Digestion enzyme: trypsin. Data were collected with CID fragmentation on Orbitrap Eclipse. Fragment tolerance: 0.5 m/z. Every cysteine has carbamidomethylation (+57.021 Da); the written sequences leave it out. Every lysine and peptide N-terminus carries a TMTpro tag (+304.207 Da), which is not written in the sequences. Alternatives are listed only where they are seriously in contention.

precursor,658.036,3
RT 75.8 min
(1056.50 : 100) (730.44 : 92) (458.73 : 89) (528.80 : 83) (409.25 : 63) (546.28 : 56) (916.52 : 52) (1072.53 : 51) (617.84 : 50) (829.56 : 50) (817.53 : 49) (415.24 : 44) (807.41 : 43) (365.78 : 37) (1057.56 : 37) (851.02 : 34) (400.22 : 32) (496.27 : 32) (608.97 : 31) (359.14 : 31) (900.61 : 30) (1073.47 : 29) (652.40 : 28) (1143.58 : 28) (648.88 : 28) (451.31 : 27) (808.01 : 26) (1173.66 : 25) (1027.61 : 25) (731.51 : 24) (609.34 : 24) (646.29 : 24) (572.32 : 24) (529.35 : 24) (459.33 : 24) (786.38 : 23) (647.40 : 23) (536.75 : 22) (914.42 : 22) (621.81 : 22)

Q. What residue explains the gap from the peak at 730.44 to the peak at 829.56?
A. A gap of 99.12 fits valine (V), residue mass 99.07.

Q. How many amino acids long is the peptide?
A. The peptide has 16 residues.

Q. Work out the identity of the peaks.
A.
* 359.14 = y3 +SPR
* 496.27 = y4 +H
* 652.40 = y6 +GV
* 400.22 = y7(2+) +F
* 914.42 = y8 +D
* 1072.53 = y10 +GT
* 536.75 = y10(2+)
* 1143.58 = y11 +A
* 572.32 = y11(2+)
* 621.81 = y12(2+) +V
* 546.28 = b2 +QL
* 730.44 = b4 +IA
* 829.56 = b5 +V
* 900.61 = b6 +A
* 1173.66 = b9 +GTD
* 807.41 = b13(2+)
* 851.02 = b14(2+) +S
* 529.35 = b2-NH3
* 415.24 = y12(3+) or b5(2+)
* 731.51 = b4 13C
* 1073.47 = y10 13C

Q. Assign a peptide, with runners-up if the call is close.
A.
- QLIAVAGTDFGVHSPR, probability 0.99

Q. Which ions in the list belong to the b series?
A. b2, b4, b5, b6, b9, b13 and b14.

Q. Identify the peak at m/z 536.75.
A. The peak at m/z 536.75 belongs to y10(2+), i.e. the last 10 residues (GTDFGVHSPR), charge 2+.

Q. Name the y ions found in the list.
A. y3, y4, y6, y7, y8, y10, y11 and y12.